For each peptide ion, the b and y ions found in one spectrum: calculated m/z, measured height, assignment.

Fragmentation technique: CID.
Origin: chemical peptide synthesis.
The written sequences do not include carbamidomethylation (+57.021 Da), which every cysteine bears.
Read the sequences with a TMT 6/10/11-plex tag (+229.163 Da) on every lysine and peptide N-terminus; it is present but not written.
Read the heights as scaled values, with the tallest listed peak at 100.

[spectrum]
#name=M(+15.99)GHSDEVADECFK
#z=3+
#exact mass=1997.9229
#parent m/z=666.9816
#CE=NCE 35
| peak_mz | Rel. Int. | label |
| ---: | ---: | ---: |
| 329.663 | 1 | b4²⁺ |
| 342.191 | 3 | y3²⁺ |
| 376.276 | 24 | y1 |
| 377.206 | 4 | b1 |
| 387.176 | 5 | b5²⁺ |
| 434.227 | 1 | b2 |
| 451.697 | 13 | b6²⁺ |
| 464.226 | 2 | y5²⁺ |
| 499.744 | 4 | y6²⁺ |
| 501.232 | 20 | b7²⁺ |
| 523.344 | 22 | y2 |
| 536.750 | 25 | b8²⁺ |
| 549.279 | 2 | y7²⁺ |
| 571.286 | 3 | b3 |
| 594.264 | 43 | b9²⁺ |
| 613.800 | 8 | y8²⁺ |
| 658.318 | 100 | b4 |
| 683.375 | 23 | y3 |
| 714.829 | 1 | y10²⁺ |
| 738.800 | 19 | b11²⁺ |
| 773.345 | 2 | b5 |
| 783.359 | 1 | y11²⁺ |
| 811.870 | 2 | y12²⁺ |
| 812.417 | 20 | y4 |
| 902.388 | 3 | b6 |
| 927.444 | 13 | y5 |
| 998.481 | 11 | y6 |
| 1001.456 | 5 | b7 |
| 1072.493 | 4 | b8 |
| 1097.550 | 1 | y7 |

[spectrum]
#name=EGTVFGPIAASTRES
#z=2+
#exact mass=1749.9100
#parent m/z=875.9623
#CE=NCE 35
| peak_mz | Rel. Int. | label |
| ---: | ---: | ---: |
| 359.213 | 22 | b1 |
| 391.194 | 3 | y3 |
| 416.234 | 14 | b2 |
| 492.241 | 6 | y4 |
| 517.282 | 58 | b3 |
| 568.291 | 3 | y11²⁺ |
| 579.273 | 13 | y5 |
| 616.350 | 75 | b4 |
| 617.825 | 9 | y12²⁺ |
| 650.310 | 16 | y6 |
| 668.349 | 2 | y13²⁺ |
| 721.348 | 29 | y7 |
| 758.920 | 57 | b13²⁺ |
| 763.419 | 68 | b5 |
| 820.440 | 63 | b6 |
| 823.441 | 93 | b14²⁺ |
| 834.432 | 5 | y8 |
| 917.493 | 4 | b7 |
| 931.484 | 40 | y9 |
| 988.506 | 93 | y10 |
| 1030.577 | 43 | b8 |
| 1101.614 | 41 | b9 |
| 1135.574 | 100 | y11 |
| 1172.651 | 31 | b10 |
| 1234.643 | 33 | y12 |
| 1259.683 | 10 | b11 |
| 1335.690 | 13 | y13 |
| 1360.731 | 4 | b12 |
| 1392.712 | 47 | y14 |

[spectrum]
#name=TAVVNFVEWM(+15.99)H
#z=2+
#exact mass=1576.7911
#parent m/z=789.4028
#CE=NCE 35
| peak_mz | Rel. Int. | label |
| ---: | ---: | ---: |
| 303.112 | 13 | y2 |
| 331.218 | 7 | b1 |
| 359.155 | 7 | y5²⁺ |
| 402.255 | 13 | b2 |
| 489.191 | 27 | y3 |
| 501.323 | 20 | b3 |
| 539.245 | 7 | y8²⁺ |
| 588.779 | 33 | y9²⁺ |
| 600.392 | 33 | b4 |
| 618.234 | 40 | y4 |
| 624.298 | 13 | y10²⁺ |
| 714.435 | 53 | b5 |
| 717.302 | 27 | y5 |
| 861.503 | 40 | b6 |
| 864.371 | 7 | y6 |
| 960.572 | 60 | b7 |
| 978.414 | 13 | y7 |
| 1077.482 | 7 | y8 |
| 1089.614 | 100 | b8 |
| 1247.588 | 7 | y10 |
| 1275.693 | 33 | b9 |
| 1422.729 | 73 | b10 |

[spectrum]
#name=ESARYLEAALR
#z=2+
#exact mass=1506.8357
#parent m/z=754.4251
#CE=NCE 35
| peak_mz | Rel. Int. | label |
| ---: | ---: | ---: |
| 288.203 | 2 | y2 |
| 359.213 | 11 | b1 |
| 418.237 | 1 | y7²⁺ |
| 418.727 | 1 | b5²⁺ |
| 430.277 | 54 | y4 |
| 446.245 | 3 | b2 |
| 475.269 | 2 | b6²⁺ |
| 517.282 | 3 | b3 |
| 531.806 | 5 | y9²⁺ |
| 539.790 | 8 | b7²⁺ |
| 559.320 | 3 | y5 |
| 575.309 | 100 | b8²⁺ |
| 610.827 | 17 | b9²⁺ |
| 667.369 | 37 | b10²⁺ |
| 672.404 | 8 | y6 |
| 673.383 | 9 | b4 |
| 835.467 | 18 | y7 |
| 836.446 | 8 | b5 |
| 949.530 | 6 | b6 |
| 991.568 | 2 | y8 |
| 1062.605 | 4 | y9 |
| 1078.573 | 58 | b7 |
| 1149.610 | 9 | b8 |
| 1220.647 | 10 | b9 |
| 1333.731 | 33 | b10 |

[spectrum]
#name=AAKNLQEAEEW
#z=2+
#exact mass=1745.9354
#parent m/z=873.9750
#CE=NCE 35
| peak_mz | Rel. Int. | label |
| ---: | ---: | ---: |
| 542.848 | 8 | b6²⁺ |
| 607.369 | 29 | b7²⁺ |
| 642.887 | 17 | b8²⁺ |
| 707.409 | 46 | b9²⁺ |
| 771.930 | 100 | b10²⁺ |
| 843.545 | 12 | b4 |
| 1084.688 | 4 | b6 |

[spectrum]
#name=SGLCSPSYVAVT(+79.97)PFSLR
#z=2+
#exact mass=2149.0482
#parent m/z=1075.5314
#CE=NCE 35
| peak_mz | Rel. Int. | label |
| ---: | ---: | ---: |
| 317.202 | 2 | b1 |
| 374.224 | 2 | b2 |
| 375.235 | 4 | y3 |
| 485.742 | 2 | y8²⁺ |
| 487.308 | 9 | b3 |
| 522.303 | 3 | y4 |
| 616.807 | 6 | y10²⁺ |
| 619.356 | 100 | y5 |
| 647.338 | 9 | b4 |
| 660.323 | 3 | y11²⁺ |
| 708.850 | 2 | y12²⁺ |
| 734.370 | 16 | b5 |
| 752.366 | 3 | y13²⁺ |
| 800.370 | 7 | y6 |
| 831.423 | 8 | b6 |
| 832.381 | 5 | y14²⁺ |
| 899.439 | 5 | y7 |
| 917.434 | 5 | y16²⁺ |
| 918.455 | 8 | b7 |
| 970.476 | 13 | y8 |
| 1081.519 | 11 | b8 |
| 1180.587 | 21 | b9 |
| 1232.608 | 3 | y10 |
| 1251.624 | 14 | b10 |
| 1319.640 | 9 | y11 |
| 1350.693 | 21 | b11 |
| 1416.692 | 8 | y12 |
| 1503.724 | 2 | y13 |
| 1531.707 | 3 | b12 |
| 1628.759 | 2 | b13 |
| 1775.828 | 5 | b14 |
| 1776.839 | 3 | y15 |
| 1833.860 | 1 | y16 |
| 1862.860 | 1 | b15 |
| 1975.944 | 3 | b16 |

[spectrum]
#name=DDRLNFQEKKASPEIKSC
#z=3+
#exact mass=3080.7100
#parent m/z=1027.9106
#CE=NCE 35
| peak_mz | Rel. Int. | label |
| ---: | ---: | ---: |
| 345.197 | 11 | b1 |
| 460.224 | 16 | b2 |
| 623.338 | 16 | y3 |
| 624.315 | 11 | b8²⁺ |
| 736.422 | 37 | y4 |
| 739.426 | 5 | y9²⁺ |
| 802.943 | 11 | b9²⁺ |
| 865.465 | 11 | y5 |
| 918.055 | 79 | y10²⁺ |
| 962.518 | 100 | y6 |
| 981.572 | 26 | b10²⁺ |
| 982.576 | 37 | y11²⁺ |
| 990.521 | 11 | b6 |
| 1017.091 | 16 | b11²⁺ |
| 1046.606 | 11 | y12²⁺ |
| 1049.550 | 26 | y7 |
| 1060.607 | 16 | b12²⁺ |
| 1118.579 | 5 | b7 |
| 1120.140 | 16 | y13²⁺ |
| 1120.587 | 32 | y8 |
| 1173.655 | 26 | b14²⁺ |
| 1177.161 | 11 | y14²⁺ |
| 1230.197 | 16 | b15²⁺ |
| 1233.703 | 32 | y15²⁺ |
| 1247.622 | 26 | b8 |
| 1311.754 | 37 | y16²⁺ |
| 1369.267 | 26 | y17²⁺ |
| 1477.845 | 5 | y9 |

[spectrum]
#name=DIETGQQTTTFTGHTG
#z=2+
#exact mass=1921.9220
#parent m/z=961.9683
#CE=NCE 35
| peak_mz | Rel. Int. | label |
| ---: | ---: | ---: |
| 314.146 | 3 | y3 |
| 345.197 | 26 | b1 |
| 371.167 | 5 | y4 |
| 458.281 | 8 | b2 |
| 472.215 | 8 | y5 |
| 525.746 | 2 | y10²⁺ |
| 587.324 | 24 | b3 |
| 589.775 | 3 | y11²⁺ |
| 618.286 | 6 | y12²⁺ |
| 619.283 | 11 | y6 |
| 668.810 | 3 | y13²⁺ |
| 688.371 | 14 | b4 |
| 720.331 | 7 | y7 |
| 733.331 | 7 | y14²⁺ |
| 745.393 | 9 | b5 |
| 789.873 | 20 | y15²⁺ |
| 821.379 | 10 | y8 |
| 873.452 | 68 | b6 |
| 922.427 | 14 | y9 |
| 924.452 | 100 | b15²⁺ |
| 1001.510 | 22 | b7 |
| 1050.485 | 2 | y10 |
| 1102.558 | 23 | b8 |
| 1203.605 | 20 | b9 |
| 1235.565 | 7 | y12 |
| 1304.653 | 18 | b10 |
| 1336.613 | 10 | y13 |
| 1451.722 | 15 | b11 |
| 1465.655 | 5 | y14 |
| 1552.769 | 22 | b12 |
| 1578.740 | 7 | y15 |
| 1609.791 | 22 | b13 |

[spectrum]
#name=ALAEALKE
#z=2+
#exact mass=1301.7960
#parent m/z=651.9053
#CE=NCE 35
| peak_mz | Rel. Int. | label |
| ---: | ---: | ---: |
| 301.207 | 49 | b1 |
| 414.291 | 51 | b2 |
| 485.328 | 39 | b3 |
| 505.318 | 39 | y2 |
| 578.379 | 100 | b7²⁺ |
| 614.371 | 65 | b4 |
| 618.402 | 31 | y3 |
| 685.408 | 39 | b5 |
| 689.440 | 62 | y4 |
| 798.492 | 32 | b6 |
| 818.482 | 42 | y5 |
| 889.519 | 65 | y6 |
| 1002.603 | 46 | y7 |